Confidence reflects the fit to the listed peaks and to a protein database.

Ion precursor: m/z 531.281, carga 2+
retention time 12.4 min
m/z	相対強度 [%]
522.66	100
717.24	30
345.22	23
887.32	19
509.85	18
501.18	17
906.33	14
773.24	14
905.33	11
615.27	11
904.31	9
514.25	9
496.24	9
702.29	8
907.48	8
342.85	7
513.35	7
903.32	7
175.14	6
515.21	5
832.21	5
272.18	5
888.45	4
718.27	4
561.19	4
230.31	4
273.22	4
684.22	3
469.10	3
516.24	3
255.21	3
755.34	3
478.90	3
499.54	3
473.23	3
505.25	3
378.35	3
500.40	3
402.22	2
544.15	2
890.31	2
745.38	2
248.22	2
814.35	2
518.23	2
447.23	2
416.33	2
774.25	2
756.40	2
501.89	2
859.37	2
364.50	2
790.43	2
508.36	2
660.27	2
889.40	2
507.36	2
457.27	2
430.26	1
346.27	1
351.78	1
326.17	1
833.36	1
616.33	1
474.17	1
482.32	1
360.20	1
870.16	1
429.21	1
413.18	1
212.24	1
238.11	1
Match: [TMT6plex]-DGVNSANR (99%)
Modifications: a TMT 6/10/11-plex tag on the N-terminus
Monoisotopic mass: 1060.5464 Da
Matched intensity: 58%
Backbone bonds with an ion: 7 of 7
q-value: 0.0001
Neutral mass: 1060.547 Da
Residues the ladder does not order: none
Labelled peaks: 175.14: y1 | 345.22: b1 | 402.22: b2 | 447.23: y4 | 473.23: a3 | 501.18: b3 | 522.66: precursor-H2O++ | 544.15: y5-NH3 | 561.19: y5 | 615.27: b4 | 616.33: b4 13C | 684.22: b5-H2O | 702.29: b5 | 717.24: y7 | 718.27: y7 13C | 755.34: b6-H2O | 756.40: b6-H2O 13C | 773.24: b6 | 774.25: b6 13C | 887.32: b7 | 888.45: b7 13C

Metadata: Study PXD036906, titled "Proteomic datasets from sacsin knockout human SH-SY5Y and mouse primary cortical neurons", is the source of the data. Sample origin: Mus musculus. For digestion, trypsin was used. Tandem mass spectra were obtained by CID. MS2 resolution: low (0.5 m/z tolerance).